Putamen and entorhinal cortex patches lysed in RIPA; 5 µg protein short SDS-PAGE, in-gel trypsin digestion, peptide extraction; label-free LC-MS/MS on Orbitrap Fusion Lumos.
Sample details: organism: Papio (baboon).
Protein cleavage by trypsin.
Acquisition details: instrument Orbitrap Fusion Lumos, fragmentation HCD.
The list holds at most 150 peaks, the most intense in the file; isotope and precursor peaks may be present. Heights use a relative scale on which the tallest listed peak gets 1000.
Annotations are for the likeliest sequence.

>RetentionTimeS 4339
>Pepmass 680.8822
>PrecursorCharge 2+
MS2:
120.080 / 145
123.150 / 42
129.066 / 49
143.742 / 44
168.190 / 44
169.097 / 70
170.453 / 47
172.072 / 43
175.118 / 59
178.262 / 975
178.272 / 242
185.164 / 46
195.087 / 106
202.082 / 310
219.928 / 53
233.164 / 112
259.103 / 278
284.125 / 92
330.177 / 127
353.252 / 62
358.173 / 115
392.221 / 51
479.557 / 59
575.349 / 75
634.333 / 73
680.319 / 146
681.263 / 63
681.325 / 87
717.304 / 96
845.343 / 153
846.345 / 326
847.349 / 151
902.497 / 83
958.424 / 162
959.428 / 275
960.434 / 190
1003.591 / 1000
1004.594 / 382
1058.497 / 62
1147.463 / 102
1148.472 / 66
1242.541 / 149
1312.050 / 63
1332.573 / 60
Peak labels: 175.118 [y1 +R], 575.349 [y5], 1003.591 [y9], 202.082 [b2 +NS], 259.103 [b3 +G], 358.173 [b4 +V], 330.177 [a4], 120.080 [imm(F)], 1004.594 [y9 M+1]
Putative peptide: NSGVPAFLTSVLR
P(correct): 0.90
Modified residues: none; Theoretical neutral mass: 1359.7510 Da; Source protein: Huntingtin (HTT, A0A096ML42); Precursor neutral mass: 1359.750 Da; Residues whose order the peaks leave open: N1-S2, P5-L8, T9-L12